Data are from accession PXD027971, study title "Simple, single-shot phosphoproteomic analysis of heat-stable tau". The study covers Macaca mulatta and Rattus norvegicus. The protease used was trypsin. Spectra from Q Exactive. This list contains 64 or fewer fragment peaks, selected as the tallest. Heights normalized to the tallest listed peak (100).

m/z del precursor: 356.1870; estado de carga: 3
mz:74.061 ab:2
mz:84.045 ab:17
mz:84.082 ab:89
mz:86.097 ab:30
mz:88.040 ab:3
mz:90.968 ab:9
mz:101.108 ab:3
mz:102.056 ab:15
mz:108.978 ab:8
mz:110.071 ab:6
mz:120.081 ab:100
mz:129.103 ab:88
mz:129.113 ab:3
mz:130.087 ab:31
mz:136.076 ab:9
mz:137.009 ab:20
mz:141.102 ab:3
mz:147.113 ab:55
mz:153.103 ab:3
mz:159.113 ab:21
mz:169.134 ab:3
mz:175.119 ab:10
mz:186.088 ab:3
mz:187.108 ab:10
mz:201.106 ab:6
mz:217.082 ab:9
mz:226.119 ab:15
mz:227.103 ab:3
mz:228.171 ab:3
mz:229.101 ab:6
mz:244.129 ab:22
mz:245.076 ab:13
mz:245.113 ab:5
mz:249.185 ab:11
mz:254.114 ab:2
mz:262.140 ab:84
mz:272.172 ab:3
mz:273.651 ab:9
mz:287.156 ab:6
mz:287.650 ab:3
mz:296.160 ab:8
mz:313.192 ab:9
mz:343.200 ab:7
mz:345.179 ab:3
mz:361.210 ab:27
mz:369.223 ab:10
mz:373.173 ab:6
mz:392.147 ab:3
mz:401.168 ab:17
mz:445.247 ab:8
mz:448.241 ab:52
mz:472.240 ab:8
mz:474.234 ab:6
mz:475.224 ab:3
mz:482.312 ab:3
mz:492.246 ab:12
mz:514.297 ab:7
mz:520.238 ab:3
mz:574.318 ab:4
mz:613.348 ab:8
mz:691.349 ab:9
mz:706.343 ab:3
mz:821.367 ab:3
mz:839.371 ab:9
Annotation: 147.113: y(1); 74.061: y(1)^2+; 262.140: y(2); 361.210: y(3); 448.241: y(4); 839.371: y(7); 228.171: b(2); 343.200: b(3); 472.240: b(4); 706.343: b(6); 129.103: y(1)-H2O; 130.087: y(1)-NH3; 244.129: y(2)-H2O; 245.113: y(2)-NH3; 821.367: y(7)-H2O; 159.113: internal-SV-CO; 187.108: internal-SV; 217.082: internal-DE-CO; 245.076: internal-DE; 373.173: internal-KDE; 392.147: internal-DEF; 520.238: internal-KDEF; 84.045: E-H2O immonium; 84.082: K-NH3 immonium; 88.040: D immonium; 101.108: K immonium; 102.056: E immonium; 120.081: F immonium
Peptide matches:
1. VKDEFSVDK - 99%
Formula: C47H75N11O17 | Error: +4.6 ppm | Intensity explained: 71% | Bond coverage: 7 of 8 | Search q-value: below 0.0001 | Observed mass: 1065.539 Da | Order not fixed by the main ion series: V1-K2